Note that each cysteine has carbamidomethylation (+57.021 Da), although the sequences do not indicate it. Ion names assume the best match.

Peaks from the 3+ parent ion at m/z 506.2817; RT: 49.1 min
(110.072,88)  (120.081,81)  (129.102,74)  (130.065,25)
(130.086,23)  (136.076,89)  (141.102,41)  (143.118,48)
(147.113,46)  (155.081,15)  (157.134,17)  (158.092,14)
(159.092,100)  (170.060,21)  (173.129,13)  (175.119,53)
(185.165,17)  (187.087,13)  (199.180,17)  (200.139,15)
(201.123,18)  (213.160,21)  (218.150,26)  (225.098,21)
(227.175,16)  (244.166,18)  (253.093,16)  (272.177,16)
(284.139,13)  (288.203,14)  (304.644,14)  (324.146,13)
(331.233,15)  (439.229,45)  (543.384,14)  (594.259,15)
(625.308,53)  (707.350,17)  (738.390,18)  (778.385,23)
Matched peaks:
y1 +K	147.113
y2 +A	218.150
y3 +I	331.233
y5 +VI	543.384
b2 +DH	253.093
y1-H2O	129.102
y1-NH3	130.086
y2-H2O	200.139
y2-NH3	201.123
a2	225.098
immonium H	110.072
immonium W	159.092
Best match: DHSHTPWIVIIAK (90%)
Molecular formula: C71H109N19O18
Theoretical neutral mass: 1515.8198 Da
Mass error: +2.3 ppm
Bonds covered: 5 of 12
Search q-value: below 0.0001
Precursor neutral mass: 1515.823 Da
Order not shown by the fragments: D1-H2, S3-I8, V9-I10
Likely interfering peptide: NLHGDGIALWYTR (3+), giving y1 175.119, y3 439.229, b6 594.259, y4 625.308, b7 707.350, y5 738.390, b8 778.385

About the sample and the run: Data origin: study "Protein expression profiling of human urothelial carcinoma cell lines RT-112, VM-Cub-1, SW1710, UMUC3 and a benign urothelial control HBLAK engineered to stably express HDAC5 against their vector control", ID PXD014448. The sample analysed here came from Homo sapiens. Experimental condition: strain: UM-UC-3; material: cultured cells; genotype: HDAC5 overexpression (lentiviral); health: urothelial carcinoma; medium: DMEM GlutaMAX with 10% fetal calf serum. The digest was prepared with trypsin. The instrument was Q Exactive, and the fragmentation method was HCD.